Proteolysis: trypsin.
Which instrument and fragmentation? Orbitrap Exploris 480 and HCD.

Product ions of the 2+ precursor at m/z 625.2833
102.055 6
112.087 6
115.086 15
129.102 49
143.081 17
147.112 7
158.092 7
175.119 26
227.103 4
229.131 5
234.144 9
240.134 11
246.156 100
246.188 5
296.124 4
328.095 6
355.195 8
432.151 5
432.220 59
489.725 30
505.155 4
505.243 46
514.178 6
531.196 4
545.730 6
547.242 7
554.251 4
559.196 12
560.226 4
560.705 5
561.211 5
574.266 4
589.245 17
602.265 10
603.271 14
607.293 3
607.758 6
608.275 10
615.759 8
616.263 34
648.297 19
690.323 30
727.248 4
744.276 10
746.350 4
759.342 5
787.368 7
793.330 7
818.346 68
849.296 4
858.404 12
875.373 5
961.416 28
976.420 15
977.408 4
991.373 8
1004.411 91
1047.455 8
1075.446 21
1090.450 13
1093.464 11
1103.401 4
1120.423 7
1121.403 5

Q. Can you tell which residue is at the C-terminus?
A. Arginine, written R.

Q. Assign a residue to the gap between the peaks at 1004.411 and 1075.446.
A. The spacing comes out at 71.035. That corresponds to alanine (A), residue mass 71.037.

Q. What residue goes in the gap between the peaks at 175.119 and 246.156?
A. Measured gap 71.037 versus residue mass 71.037: a match to alanine (A).

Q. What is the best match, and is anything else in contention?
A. AAECARTDGEAR
Assignment confidence: 0.99
Other possibilities: none found

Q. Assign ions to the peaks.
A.
246.156,y_2
1004.411,b_10
818.346,b_8
432.220,y_4
489.725,y_9(2+)
961.416,y_9-NH3
175.119,y_1
1075.446,b_11
648.297,y_6
143.081,b_2
115.086,a_2
976.420,a_10
1090.450,y_10-NH3
858.404,y_8-NH3
602.265,b_6
1047.455,a_11
158.092,y_1-NH3
547.242,y_5
787.368,y_7-NH3
112.087,imm. R-NH3
102.055,imm. E
545.730,y_10-NH3(2+)
875.373,b_9
229.131,y_2-NH3
554.251,y_10(2+)

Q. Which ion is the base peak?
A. mz=246.156; ion=y_2; description=the last 2 residues (AR), charge 1+

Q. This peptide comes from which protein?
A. Enolase C-terminal domain-containing protein (Amuc_1816, B2UN23), residues 68 to 79.

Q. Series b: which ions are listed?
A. b2, b6, b8, b9, b10 and b11.